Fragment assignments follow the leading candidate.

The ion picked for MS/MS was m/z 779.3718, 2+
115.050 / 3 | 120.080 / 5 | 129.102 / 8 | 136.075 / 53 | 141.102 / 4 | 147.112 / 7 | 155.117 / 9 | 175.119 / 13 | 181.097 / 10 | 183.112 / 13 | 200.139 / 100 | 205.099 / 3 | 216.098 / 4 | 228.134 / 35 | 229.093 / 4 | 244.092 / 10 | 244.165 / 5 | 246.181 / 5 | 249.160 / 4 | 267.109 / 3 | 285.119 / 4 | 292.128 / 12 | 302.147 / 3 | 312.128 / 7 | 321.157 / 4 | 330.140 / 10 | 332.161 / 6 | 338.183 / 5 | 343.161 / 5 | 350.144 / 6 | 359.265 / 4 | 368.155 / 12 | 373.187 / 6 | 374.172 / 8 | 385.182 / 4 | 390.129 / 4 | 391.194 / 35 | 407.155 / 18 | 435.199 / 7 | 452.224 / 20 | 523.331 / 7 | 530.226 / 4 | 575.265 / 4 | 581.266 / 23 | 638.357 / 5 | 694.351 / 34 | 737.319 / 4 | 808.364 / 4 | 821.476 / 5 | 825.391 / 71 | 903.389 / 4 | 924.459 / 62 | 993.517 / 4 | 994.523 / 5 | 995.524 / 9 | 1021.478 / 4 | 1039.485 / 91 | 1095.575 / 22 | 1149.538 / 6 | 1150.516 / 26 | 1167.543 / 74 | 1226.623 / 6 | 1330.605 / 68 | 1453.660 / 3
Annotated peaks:
  136.08 Y immonium
  175.12 y1
  200.14 a2
  216.10 int. QD-CO
  228.13 b2
  244.09 int. QD
  292.13 int. YQ
  321.16 y2-NH3
  338.18 y2
  343.16 int. QDV
  373.19 b3-H2O
  374.17 b3-NH3
  391.19 b3
  407.16 int. YQD
  435.20 y3-NH3
  452.22 y3
  575.27 y9-H2O^2
  581.27 y4
  694.35 y5
  808.36 y6-NH3
  825.39 y6
  924.46 y7
  1021.48 y8-H2O
  1039.49 y8
  1149.54 y9-H2O
  1150.52 y9-NH3
  1167.54 y9
  1330.61 y10
Match: NLYQDVMLENYR
Confidence: near certain
Could also be: none close
Elemental formula: C68H104N18O22S
Precursor error: -0.2 ppm
Intensity explained: 78%
Bonds covered: 10 of 11
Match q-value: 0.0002
Order not fixed by the main ion series: N1-L2

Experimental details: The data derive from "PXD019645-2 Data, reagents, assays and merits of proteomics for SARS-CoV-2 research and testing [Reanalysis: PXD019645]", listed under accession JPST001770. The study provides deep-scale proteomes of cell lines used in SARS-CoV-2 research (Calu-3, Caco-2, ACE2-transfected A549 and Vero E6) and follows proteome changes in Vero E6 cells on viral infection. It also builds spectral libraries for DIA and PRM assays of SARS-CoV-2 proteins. The protease here was trypsin. Instrument: Orbitrap Fusion Lumos.